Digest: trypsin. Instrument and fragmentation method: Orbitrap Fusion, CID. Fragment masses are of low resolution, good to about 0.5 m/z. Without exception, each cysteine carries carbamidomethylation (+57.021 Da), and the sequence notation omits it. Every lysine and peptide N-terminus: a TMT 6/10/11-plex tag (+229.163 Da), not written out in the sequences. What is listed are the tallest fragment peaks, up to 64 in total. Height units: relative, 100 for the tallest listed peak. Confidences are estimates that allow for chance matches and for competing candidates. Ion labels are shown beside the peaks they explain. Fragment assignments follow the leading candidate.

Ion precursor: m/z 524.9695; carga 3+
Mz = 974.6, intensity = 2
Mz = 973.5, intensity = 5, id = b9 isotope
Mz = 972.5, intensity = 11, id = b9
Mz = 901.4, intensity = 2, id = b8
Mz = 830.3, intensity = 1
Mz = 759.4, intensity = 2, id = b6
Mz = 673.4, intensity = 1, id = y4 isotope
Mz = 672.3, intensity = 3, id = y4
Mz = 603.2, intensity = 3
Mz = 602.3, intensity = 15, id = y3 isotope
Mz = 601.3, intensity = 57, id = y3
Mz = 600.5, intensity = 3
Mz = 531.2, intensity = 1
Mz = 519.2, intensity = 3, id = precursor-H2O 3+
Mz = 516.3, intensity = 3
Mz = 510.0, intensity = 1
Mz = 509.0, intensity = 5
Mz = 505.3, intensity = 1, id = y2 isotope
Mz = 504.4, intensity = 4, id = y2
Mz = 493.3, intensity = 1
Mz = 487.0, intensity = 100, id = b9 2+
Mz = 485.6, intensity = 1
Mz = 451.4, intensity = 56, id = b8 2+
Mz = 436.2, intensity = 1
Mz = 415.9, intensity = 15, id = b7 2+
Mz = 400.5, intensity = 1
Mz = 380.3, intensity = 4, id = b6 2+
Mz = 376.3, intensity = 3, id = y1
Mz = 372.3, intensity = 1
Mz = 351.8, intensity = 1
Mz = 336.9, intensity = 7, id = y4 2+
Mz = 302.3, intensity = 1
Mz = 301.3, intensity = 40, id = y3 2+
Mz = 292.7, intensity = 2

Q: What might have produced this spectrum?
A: QAAMAGAAAPQK
Confidence in the match: 99%

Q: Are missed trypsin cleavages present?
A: No site was missed.